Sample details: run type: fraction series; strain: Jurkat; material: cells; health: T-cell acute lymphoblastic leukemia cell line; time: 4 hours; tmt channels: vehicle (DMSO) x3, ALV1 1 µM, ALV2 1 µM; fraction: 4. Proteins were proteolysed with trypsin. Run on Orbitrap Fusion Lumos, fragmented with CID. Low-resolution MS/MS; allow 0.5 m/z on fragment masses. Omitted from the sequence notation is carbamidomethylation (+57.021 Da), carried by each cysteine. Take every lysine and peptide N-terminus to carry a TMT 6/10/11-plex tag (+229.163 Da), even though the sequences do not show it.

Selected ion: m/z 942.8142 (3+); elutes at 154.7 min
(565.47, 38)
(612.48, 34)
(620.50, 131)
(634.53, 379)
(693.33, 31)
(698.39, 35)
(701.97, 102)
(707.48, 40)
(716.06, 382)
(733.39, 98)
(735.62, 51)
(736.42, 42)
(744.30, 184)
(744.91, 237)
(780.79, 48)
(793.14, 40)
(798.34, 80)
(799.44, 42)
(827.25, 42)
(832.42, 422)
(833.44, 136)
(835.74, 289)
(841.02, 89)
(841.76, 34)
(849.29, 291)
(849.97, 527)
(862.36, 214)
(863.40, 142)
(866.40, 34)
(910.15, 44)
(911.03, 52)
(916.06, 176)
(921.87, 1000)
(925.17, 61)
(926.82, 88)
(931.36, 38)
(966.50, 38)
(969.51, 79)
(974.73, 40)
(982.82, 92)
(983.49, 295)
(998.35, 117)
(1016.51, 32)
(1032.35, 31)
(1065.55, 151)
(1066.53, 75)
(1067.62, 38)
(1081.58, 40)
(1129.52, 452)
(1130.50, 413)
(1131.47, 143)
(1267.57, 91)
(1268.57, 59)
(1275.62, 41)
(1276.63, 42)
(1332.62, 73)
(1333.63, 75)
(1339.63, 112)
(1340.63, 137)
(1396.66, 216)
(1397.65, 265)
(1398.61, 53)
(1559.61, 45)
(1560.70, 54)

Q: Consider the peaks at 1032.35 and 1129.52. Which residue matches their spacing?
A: The difference is 97.17, which corresponds to proline (P), residue mass 97.05.

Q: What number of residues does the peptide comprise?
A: 23 residues long.

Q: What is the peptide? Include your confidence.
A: ECTIVPSNHYGPIPGIPVGTM[+15.9949]WR
Probability: 0.99

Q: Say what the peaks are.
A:
634.53  b9(2+)
716.06  b10(2+)
733.39  b4
744.30  b11(2+)
832.42  b5
833.44  b5+i
849.29  b13(2+) or y15(2+)
862.36  y7
863.40  y7+i
926.82  b15(2+)
983.49  b16(2+)
998.35  y18(2+) or b7-H2O
1016.51  b7
1032.35  y9
1129.52  y10
1267.57  b9
1268.57  b9+i
1339.63  y12
1396.66  y13
1559.61  y14
1560.70  y14+i

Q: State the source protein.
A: E3 ubiquitin-protein ligase UHRF1 (UHRF1, Q96T88), residues 409 to 431.

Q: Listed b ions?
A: b4, b5, b7, b9, b10, b11, b15 and b16.

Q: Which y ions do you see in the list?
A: y7, y9, y10, y12, y13 and y14.

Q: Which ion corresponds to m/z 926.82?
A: Peak m/z 926.82 -> b15(2+): the first 15 residues (ECTIVPSNHYGPIPG), charge 2+.